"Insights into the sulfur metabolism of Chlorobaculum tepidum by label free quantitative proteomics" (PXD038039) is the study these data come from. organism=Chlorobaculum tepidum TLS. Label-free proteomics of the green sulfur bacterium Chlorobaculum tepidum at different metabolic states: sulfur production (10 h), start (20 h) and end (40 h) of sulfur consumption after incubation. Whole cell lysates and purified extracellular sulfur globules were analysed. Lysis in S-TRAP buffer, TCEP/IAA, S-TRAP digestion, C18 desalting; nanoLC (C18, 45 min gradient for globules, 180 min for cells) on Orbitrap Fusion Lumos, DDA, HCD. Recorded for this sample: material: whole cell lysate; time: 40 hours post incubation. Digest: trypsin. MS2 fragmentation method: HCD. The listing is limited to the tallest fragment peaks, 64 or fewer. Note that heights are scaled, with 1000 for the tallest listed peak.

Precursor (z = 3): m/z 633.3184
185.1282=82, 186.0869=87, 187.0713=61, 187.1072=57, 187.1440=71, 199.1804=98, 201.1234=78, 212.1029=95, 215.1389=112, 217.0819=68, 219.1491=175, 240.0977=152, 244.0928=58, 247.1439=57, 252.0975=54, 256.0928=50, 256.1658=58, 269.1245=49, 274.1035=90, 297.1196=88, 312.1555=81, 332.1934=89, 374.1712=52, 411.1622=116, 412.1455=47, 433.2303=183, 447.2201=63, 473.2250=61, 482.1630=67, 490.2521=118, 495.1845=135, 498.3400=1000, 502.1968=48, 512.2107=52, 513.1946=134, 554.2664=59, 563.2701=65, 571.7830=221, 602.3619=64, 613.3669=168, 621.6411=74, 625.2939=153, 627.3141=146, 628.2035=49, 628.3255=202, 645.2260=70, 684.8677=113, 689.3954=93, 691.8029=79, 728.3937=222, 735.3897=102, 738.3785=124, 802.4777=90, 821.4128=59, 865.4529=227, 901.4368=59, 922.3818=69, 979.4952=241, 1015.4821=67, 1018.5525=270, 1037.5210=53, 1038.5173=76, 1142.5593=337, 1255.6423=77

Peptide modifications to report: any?
No.

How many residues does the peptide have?
17 residues long.

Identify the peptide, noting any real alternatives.
QGAGDTLIYNHDDPILR
Reliability: 99%

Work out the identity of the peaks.
| m/z | ion |
|---|---|
| 498.3400 | y(4) |
| 613.3669 | y(5) |
| 728.3937 | y(6) |
| 865.4529 | y(7) |
| 433.2303 | y(7)(2+) |
| 979.4952 | y(8) |
| 490.2521 | y(8)(2+) |
| 1142.5593 | y(9) |
| 571.7830 | y(9)(2+) |
| 1255.6423 | y(10) |
| 628.3255 | y(10)(2+) |
| 684.8677 | y(11)(2+) |
| 735.3897 | y(12)(2+) |
| 821.4128 | y(14)(2+) |
| 186.0869 | b(2) |
| 563.2701 | y(9)-17(2+) |
| 240.0977 | b(3)-17 |
| 297.1196 | b(4)-17 |
| 411.1622 | b(5)-18 |
| 412.1455 | b(5)-17 |
| 512.2107 | b(6)-18 |
| 513.1946 | b(6)-17 |
| 625.2939 | b(7)-18 |
| 738.3785 | b(8)-18 |
| 901.4368 | b(9)-18 |
| 1015.4821 | b(10)-18 |
| 691.8029 | b(13)-18(2+) |
| 627.3141 | precursor-18(3+) |
| 187.1440 | int. TL-28 |
| 215.1389 | int. TL |
| 217.0819 | int. DT |
| 244.0928 | int. AGD |
| 256.0928 | int. GDT-18 |
| 274.1035 | int. GDT |
| 482.1630 | int. NHDD |
Apparently also in the isolation window: FVSELSAAAITR (2+), giving b(2) 247.1439, y(6) 602.3619, y(7) 689.3954, y(8) 802.4777, y(10) 1018.5525